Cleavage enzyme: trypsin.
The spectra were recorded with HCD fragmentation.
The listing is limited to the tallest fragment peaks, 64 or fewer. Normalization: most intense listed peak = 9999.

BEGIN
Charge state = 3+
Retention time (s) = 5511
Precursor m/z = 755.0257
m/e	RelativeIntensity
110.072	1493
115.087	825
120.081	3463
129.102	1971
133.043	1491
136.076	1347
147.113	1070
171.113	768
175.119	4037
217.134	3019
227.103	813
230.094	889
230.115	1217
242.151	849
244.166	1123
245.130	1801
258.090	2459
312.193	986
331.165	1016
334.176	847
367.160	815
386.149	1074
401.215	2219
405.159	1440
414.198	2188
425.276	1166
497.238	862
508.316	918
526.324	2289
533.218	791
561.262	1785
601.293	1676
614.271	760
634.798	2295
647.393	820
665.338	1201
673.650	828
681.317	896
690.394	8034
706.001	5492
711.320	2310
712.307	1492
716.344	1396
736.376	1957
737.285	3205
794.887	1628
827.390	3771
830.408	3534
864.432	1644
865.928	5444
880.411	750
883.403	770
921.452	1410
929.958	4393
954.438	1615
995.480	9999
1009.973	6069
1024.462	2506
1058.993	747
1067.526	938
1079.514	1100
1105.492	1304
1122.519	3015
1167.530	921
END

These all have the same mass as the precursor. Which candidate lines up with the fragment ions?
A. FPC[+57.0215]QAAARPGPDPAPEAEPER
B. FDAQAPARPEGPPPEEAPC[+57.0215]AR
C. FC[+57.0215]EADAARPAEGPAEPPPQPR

FPC[+57.0215]QAAARPGPDPAPEAEPER, listed as A. Compare the matched b and y ions: 16 for A, 3 for B and 1 for C.

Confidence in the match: very high
Annotation:
120.081,immonium F
133.043,immonium C(cam)
175.119,y_1
217.134,a_2
227.103,int PE
230.094,int PC[+57.0215]-CO
245.130,b_2
258.090,int PC[+57.0215]
367.160,int PGPD
386.149,int PC[+57.0215]Q
401.215,y_3
405.159,b_3
414.198,y_7^2+
533.218,b_4
601.293,y_5
634.798,b_12^2+
673.650,y_19^3+
681.317,y_13^2+
706.001,y_20^3+
794.887,y_15^2+
827.390,y_7
830.408,y_16^2+
865.928,y_17^2+
880.411,y_8-H2O
929.958,y_18^2+
995.480,y_9
1009.973,y_19^2+